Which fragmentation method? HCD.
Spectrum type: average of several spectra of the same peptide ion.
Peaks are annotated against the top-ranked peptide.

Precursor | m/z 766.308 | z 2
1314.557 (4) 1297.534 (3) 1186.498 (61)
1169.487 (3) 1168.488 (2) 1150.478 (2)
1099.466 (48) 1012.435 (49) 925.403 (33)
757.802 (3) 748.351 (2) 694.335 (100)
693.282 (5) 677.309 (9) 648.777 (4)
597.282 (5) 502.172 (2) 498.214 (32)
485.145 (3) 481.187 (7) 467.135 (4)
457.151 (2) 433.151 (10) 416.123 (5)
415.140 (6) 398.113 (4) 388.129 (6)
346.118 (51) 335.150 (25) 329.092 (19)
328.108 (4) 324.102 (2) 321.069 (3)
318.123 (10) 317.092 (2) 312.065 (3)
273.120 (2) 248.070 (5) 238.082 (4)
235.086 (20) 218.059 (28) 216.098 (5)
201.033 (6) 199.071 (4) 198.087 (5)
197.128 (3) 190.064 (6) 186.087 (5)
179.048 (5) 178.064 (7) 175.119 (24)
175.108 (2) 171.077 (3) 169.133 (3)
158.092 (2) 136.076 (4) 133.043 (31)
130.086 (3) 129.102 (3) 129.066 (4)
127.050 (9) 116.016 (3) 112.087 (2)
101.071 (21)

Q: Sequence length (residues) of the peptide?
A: The peptide has 13 residues.

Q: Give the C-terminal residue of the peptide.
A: Arginine, written R.

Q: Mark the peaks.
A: 175.12 -> y1 +R, 335.15 -> y2 +C(+57.02), 498.21 -> y3 +Y, 597.28 -> y4 +V, 694.34 -> y5 +P, 925.40 -> y7 +C(+57.02)A, 1012.44 -> y8 +S, 1099.47 -> y9 +S, 1186.50 -> y10 +S, 1314.56 -> y11 +Q, 218.06 -> b2 +C(+57.02)G, 346.12 -> b3 +Q, 433.15 -> b4 +S, 158.09 -> y1-NH3, 481.19 -> y3-NH3, 677.31 -> y5-NH3, 748.35 -> y6-NH3, 1168.49 -> y10-H2O, 1297.53 -> y11-NH3, 648.78 -> y11-H2O 2+, 328.11 -> b3-H2O, 329.09 -> b3-NH3, 415.14 -> b4-H2O, 416.12 -> b4-NH3, 502.17 -> b5-H2O, 133.04 -> a1, 190.06 -> a2, 318.12 -> a3, 757.80 -> precursor-NH3 2+, 169.13 -> internal-PV-CO, 186.09 -> internal-GQ, 197.13 -> internal-PV, 198.09 -> internal-QS-H2O, 216.10 -> internal-QS, 248.07 -> internal-SC(+57.02), 273.12 -> internal-GQS, 324.10 -> internal-YC(+57.02), 101.07 -> imm. Q, 112.09 -> imm. R-NH3, 136.08 -> imm. Y, 1169.49 -> y10-H2O isotope

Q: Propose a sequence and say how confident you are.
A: C(+57.02)GQSSSC(+57.02)APVYC(+57.02)R - high, 99%

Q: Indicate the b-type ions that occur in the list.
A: b2, b3 and b4.